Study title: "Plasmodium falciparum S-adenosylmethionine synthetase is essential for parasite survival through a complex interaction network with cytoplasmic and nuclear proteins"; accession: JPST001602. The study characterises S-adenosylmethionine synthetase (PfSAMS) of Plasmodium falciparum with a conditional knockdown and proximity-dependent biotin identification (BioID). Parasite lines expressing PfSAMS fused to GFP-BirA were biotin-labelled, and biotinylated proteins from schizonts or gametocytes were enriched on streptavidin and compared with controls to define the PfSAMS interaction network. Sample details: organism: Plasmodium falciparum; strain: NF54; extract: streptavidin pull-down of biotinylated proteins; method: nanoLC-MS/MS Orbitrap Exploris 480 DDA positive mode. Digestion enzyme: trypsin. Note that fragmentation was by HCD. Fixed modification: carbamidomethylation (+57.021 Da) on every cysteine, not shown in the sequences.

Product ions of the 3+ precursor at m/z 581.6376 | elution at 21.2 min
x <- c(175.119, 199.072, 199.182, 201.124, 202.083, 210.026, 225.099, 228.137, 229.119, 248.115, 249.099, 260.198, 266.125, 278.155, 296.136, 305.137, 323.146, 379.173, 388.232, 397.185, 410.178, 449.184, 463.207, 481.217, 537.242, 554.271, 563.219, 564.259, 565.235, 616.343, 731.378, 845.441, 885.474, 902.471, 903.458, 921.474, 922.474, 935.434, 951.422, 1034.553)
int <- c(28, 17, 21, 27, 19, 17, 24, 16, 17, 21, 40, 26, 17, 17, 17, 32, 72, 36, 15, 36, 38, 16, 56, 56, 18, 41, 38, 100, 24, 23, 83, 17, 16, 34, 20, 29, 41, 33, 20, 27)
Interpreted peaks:
- y2, 260.198
- y7, 845.441
- y8, 902.471
- b2, 229.119
- a2, 201.124
Peptide matches:
  LDKELNQGNEDNIIK	fairly confident
Mods: none | Mass error: +3.6 ppm | Bonds covered: 4 of 14 | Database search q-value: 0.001